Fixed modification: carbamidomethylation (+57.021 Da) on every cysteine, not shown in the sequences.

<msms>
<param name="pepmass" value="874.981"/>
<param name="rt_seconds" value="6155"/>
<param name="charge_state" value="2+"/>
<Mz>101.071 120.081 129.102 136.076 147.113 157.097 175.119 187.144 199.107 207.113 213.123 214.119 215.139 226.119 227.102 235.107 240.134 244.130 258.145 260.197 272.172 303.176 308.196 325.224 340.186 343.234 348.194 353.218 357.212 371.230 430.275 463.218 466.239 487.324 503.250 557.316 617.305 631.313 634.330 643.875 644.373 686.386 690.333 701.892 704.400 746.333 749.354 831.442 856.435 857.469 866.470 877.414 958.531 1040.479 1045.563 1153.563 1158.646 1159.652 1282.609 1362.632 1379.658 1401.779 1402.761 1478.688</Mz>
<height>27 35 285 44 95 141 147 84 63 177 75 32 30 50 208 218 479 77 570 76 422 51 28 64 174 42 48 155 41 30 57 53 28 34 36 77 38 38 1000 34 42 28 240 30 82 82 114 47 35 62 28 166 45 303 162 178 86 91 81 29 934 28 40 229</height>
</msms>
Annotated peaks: y1 +K (147.113), y2 +L (260.197), y4 +NI (487.324), y8 (958.531), y9 +S (1045.563), y10 +L (1158.646), y11^2+ +K (643.875), y12 +D (1401.779), b2 +SF (235.107), b3 +L (348.194), b4 +D (463.218), b6 +KL (704.400), y1-18 (129.102), b6-18 (686.386), a2 (207.113), precursor-17^2+ (866.470), imm. Q (101.071), imm. F (120.081), y11^2+ 13C (644.373), y10 13C (1159.652)
Peptide candidates:
* SFLDKLSTNQQNILK - 0.99
PTMs: none; Intensity explained: 20%; Backbone bonds with an ion: 9 of 14; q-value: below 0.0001; Residues the ladder does not order: S1-F2, T8-Q11, N12-I13
Looks chimeric with: GVTLPELYQDPAYQR (2+, m/z 875.44): b2 (157.097), y1 (175.119), b3 (258.145), y2 (303.176), b4 (371.230), y3 (466.239), y5 (634.330), y6 (749.354), y7 (877.414), y8 (1040.479), y9 (1153.563), y10 (1282.609), y11 (1379.658)

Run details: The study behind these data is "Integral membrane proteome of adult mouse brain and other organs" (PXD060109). Species sampled: Mus musculus. The sample: genotype: wild type; material: kidney; extract: integral membrane fraction (carbonate-extracted); time: adult. The peptides come from proteins digested with trypsin.